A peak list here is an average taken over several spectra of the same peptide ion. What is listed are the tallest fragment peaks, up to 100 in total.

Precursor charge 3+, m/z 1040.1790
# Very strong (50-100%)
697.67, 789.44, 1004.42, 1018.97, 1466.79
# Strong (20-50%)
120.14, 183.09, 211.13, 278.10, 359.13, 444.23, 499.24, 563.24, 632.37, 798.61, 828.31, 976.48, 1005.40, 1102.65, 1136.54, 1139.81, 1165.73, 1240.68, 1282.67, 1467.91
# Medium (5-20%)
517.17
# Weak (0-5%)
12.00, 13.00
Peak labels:
120.14: Imm-F
183.09: a2
211.13: b2
444.23: y4
789.44: b7
798.61: y14++
976.48: y17++ or a9
1004.42: b9
1005.40: b9 isotope
1165.73: y20++
1240.68: y11
1466.79: y13
1467.91: y13 isotope
Putative peptide: IPTC[Carbamidomethyl]GM[Oxidation]ISQYNLEEPEGVHNLFEIIAK
ID confidence: 0.90
PTMs: carbamidomethylation on C4 and oxidation on M6; Molecular formula: C138H216N34O44S2; Calculated monoisotopic mass: 3117.5151 Da; Explained intensity: 57%; Backbone bonds with an ion: 7 of 26; Order taken from the database: I1-P2, T3-I7, S8-Q9, Y10-E13, P15-E16, G17-E23, I24-K27

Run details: The sample was obtained from Zea mays. The fragments were produced by HCD. The fragment scans are low resolution (about ±0.5 m/z).